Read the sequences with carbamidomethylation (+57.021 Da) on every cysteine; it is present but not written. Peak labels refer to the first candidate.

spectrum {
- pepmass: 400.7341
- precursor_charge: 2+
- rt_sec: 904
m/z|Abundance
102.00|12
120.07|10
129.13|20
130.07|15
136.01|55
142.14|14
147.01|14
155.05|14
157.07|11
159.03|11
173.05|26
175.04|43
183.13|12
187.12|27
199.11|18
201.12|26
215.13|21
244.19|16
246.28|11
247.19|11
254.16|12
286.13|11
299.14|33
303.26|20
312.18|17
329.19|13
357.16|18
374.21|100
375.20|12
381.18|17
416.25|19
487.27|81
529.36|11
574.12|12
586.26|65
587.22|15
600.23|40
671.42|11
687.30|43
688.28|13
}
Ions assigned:
  175.04 y1
  303.26 y2
  374.21 y3
  487.27 y4
  244.19 y4^2
  600.23 y5
  671.42 y6
  201.12 b2
  157.07 y1-H2O
  357.16 y3-NH3
  183.13 b2-H2O
  102.00 a1
  173.05 a2
  286.13 a3 or y2-NH3
  375.20 y3 iso1
Best candidate: EALLAQR
Match confidence: almost certain, 99%
Mods: none | Molecular formula: C34H61N11O11 | Calculated monoisotopic mass: 799.4552 Da | Matched intensity: 46% | Bonds covered: 6 of 6 | Organism: Homo sapiens

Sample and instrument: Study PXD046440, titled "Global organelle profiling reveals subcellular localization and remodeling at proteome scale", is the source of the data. Species in the dataset: Homo sapiens and Human coronavirus OC43. The study maps the subcellular location of human proteins by immuno-capture of organelles and subcellular structures from HEK293 cells carrying CRISPR-introduced endogenous tags, followed by mass spectrometry. It also profiles how protein localization changes after infection with coronavirus OC43. A centrifugation-based nuclear/organelle/cytosol fractionation complements the immunoprecipitations. Recorded for this sample: strain: HEK293; material: cells. The protein sample was treated with trypsin for digestion. Acquired on Orbitrap Fusion Lumos with HCD. Low-resolution MS/MS; allow 0.5 m/z on fragment masses.